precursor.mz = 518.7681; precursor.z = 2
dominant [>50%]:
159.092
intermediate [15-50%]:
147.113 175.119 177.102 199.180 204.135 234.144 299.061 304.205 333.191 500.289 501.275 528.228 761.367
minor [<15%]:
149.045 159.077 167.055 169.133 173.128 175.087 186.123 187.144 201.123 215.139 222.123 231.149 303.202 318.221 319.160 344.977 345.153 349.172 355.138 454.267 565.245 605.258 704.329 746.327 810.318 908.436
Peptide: KFPVSEN(deam)SK
Assignment confidence: 98%
Modifications: deamidation on N7; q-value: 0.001; Protein match: Nicotinamide phosphoribosyltransferase (Nampt, Q80Z29); Measured neutral mass: 1035.522 Da
Matched peaks:
147.113	y1
234.144	y2
349.172	y3
528.228	internal-PVSEN(deam)
565.245	y5
761.367	y7
908.436	y8

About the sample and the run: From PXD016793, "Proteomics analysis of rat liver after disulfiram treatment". The sample was taken from Rattus norvegicus. Conditions of this sample: strain: Sprague-Dawley; material: liver; treatment: disulfiram; dose: 100 mg/kg body weight; medium: standard diet; time: 12 weeks. The sample was digested using trypsin. Fragmentation: HCD; instrument: Q Exactive.